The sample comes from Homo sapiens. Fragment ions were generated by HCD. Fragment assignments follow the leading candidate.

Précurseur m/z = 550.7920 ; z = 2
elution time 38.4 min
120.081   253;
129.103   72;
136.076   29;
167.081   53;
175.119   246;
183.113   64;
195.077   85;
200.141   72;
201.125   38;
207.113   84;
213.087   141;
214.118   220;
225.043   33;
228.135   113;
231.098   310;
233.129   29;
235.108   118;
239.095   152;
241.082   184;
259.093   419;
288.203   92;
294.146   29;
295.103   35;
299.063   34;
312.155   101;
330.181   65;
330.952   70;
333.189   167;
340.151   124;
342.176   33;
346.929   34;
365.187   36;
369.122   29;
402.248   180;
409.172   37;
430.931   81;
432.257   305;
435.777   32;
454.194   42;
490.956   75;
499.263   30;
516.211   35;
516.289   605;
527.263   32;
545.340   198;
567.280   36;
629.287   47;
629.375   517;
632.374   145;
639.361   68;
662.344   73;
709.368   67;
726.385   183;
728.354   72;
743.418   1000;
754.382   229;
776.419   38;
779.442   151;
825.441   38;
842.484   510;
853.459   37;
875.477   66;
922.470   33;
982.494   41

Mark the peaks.
y6+ = 743.418; y4+ = 516.289; y5+ = 629.375; y7+ = 842.484; b2+ = 259.093; a2+ = 231.098; y1+ = 175.119; int. VN = 214.118; b2-H2O+ = 241.082; y6-NH3+ = 726.385; y3+ = 402.248; b3-H2O+ = 340.151; int. NL = 228.135; y2+ = 288.203; int. NL-CO = 200.141; b4-H2O+ = 454.194; b5-H2O+ = 567.280; int. NLN = 342.176; y4-NH3+ = 499.263

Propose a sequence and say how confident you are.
{"EEVNLNNIR": 0.99}

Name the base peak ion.
The annotation at m/z 743.418 is y6+, which stands for the last 6 residues (NLNNIR), charge 1+.

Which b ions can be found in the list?
b2.